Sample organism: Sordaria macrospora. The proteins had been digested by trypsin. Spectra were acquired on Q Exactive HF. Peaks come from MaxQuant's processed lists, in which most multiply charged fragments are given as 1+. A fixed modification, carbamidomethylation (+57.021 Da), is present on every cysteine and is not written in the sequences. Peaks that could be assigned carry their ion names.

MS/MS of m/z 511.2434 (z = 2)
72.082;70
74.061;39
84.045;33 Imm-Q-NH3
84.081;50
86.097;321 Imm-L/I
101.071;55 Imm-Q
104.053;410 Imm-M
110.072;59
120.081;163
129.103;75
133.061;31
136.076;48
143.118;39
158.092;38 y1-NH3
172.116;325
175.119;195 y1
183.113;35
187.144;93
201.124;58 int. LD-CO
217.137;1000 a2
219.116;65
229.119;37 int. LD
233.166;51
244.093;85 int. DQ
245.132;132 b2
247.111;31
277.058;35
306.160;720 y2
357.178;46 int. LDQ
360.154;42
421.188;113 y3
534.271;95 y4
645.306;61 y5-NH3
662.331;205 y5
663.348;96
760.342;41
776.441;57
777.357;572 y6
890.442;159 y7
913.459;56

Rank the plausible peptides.
#1 MLDQIDMR (confidence 0.99)

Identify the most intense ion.
m/z 217.137 corresponds to a2, i.e. the first 2 residues (ML), charge 1+, minus CO.

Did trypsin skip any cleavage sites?
The peptide contains none.

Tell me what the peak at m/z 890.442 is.
The ion y7 gives the peak at m/z 890.442; it corresponds to the last 7 residues (LDQIDMR), charge 1+.

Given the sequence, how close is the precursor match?
The error is -1.0 ppm relative to the theoretical m/z of 511.2439.